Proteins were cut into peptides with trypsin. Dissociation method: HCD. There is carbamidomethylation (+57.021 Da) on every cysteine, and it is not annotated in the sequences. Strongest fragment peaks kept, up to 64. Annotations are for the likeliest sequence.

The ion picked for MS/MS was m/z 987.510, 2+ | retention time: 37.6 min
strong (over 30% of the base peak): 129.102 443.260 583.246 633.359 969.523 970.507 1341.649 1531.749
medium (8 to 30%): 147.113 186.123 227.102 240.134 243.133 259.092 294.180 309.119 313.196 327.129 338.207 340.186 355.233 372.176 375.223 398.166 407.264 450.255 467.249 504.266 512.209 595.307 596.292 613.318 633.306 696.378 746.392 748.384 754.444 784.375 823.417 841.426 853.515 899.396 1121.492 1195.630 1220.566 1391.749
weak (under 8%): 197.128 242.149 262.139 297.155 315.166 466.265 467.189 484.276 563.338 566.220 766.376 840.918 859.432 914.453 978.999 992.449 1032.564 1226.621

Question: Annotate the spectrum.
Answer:
147.113  y1+ +K
294.180  y2+ +F
407.264  y3+ +L
633.359  y5+ +PE
748.384  y6+ +D
992.449  y8+ +ED
1121.492  y9+ +E
1220.566  y10+ +V
1531.749  y13+ +PTI
766.376  y13++
315.166  b3+ +KEG
443.260  b4+ +K
754.444  b7+ +PTI
853.515  b8+ +V
1226.621  b11+ +EED
1341.649  b12+ +D
784.375  b14++ +PE
840.918  b15++ +L
914.453  b16++ +F
129.102  y1-H2O+
240.134  b2-H2O+
297.155  b3-H2O+
978.999  p-NH3++
340.186  int(PEL)

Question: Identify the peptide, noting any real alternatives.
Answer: KEGKPTIVEEDDPELFK
Conf.: very strong, 99%